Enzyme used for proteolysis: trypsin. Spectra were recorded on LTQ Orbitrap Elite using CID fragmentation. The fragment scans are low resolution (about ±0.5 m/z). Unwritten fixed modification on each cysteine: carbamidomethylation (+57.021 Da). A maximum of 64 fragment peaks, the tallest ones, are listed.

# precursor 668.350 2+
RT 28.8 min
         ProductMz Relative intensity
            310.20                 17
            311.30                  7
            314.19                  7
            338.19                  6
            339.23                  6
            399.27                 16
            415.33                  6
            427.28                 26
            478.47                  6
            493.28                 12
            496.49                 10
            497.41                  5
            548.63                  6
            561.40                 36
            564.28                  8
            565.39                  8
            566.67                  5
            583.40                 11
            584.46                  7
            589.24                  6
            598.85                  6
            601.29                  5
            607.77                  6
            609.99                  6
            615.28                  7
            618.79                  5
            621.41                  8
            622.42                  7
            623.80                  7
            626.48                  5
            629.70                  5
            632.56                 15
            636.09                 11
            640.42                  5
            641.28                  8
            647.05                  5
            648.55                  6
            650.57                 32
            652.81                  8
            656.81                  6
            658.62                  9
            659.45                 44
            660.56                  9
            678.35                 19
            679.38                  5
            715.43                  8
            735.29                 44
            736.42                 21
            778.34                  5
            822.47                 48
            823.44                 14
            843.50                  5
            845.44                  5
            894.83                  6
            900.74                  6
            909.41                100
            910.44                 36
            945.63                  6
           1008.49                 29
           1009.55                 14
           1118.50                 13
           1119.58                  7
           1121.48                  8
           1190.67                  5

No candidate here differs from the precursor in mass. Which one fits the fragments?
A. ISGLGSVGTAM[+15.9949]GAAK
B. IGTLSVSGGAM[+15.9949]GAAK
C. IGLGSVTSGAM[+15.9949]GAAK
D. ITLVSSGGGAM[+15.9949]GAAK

Candidate D. Match counts for b and y ions: 4 for A, 11 for B, 8 for C and 18 for D.

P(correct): 99%
Assigned peaks: y5 (493.28), y6 (564.28), y7 (621.41), y8 (678.35), y9 (735.29), y10 (822.47), y11 (909.41), y12 (1008.49), y13^2 (561.40), b4 (427.28), b6 (601.29), b8 (715.43), b10 (843.50), b13 (1118.50), b3-H2O (310.20), b6-H2O (583.40), b7-H2O (640.42), a4 (399.27), p-H2O^2 (659.45), y8 isotope (679.38), y9 isotope (736.42), y10 isotope (823.44), y11 isotope (910.44), y12 isotope (1009.55), b13 isotope (1119.58)